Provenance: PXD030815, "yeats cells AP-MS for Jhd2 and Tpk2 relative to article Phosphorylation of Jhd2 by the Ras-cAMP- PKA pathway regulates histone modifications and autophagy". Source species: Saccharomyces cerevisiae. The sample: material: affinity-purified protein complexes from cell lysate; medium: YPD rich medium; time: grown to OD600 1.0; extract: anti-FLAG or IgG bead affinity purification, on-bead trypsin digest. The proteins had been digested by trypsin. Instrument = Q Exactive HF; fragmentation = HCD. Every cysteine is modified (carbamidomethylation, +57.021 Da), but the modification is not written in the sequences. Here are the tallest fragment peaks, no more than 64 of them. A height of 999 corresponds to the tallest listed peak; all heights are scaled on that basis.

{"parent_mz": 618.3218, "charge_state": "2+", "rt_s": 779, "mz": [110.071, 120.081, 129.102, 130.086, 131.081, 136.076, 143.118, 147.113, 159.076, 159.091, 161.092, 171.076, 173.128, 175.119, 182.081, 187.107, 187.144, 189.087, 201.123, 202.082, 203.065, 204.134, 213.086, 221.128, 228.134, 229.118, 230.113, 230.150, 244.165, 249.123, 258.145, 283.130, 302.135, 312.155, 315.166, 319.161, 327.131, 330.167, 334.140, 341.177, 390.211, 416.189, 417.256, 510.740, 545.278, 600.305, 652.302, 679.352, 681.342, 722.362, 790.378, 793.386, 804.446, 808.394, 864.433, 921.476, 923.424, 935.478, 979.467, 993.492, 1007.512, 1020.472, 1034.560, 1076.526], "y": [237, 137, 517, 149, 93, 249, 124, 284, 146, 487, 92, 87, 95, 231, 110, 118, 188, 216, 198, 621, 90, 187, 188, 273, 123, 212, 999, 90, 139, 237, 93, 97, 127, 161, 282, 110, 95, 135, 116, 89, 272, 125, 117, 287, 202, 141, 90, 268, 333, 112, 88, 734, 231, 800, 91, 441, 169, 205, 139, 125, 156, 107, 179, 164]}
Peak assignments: 175.12 (y1 +R), 417.26 (y3 +NK), 679.35 (y5 +FD), 808.39 (y6 +E), 921.48 (y7 +I), 1034.56 (y8 +L), 202.08 (b2 +SN), 315.17 (b3 +L), 790.38 (y6-H2O), 120.08 (immonium F)
Peptide matches: {"SNLIEFDNKR": "99%"}
PTMs: none
Chemical formula: C53H86N16O18
Calculated monoisotopic mass: 1234.6306 Da
Share of listed intensity explained: 23%
Cleavages seen: 6 of 9
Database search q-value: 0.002
From protein: H/ACA ribonucleoprotein complex subunit CBF5 (CBF5, P33322)
Position in protein: 172-181
Termini: one end was not made by the enzyme
Residues whose order the peaks leave open: S1-N2, F6-D7, N8-K9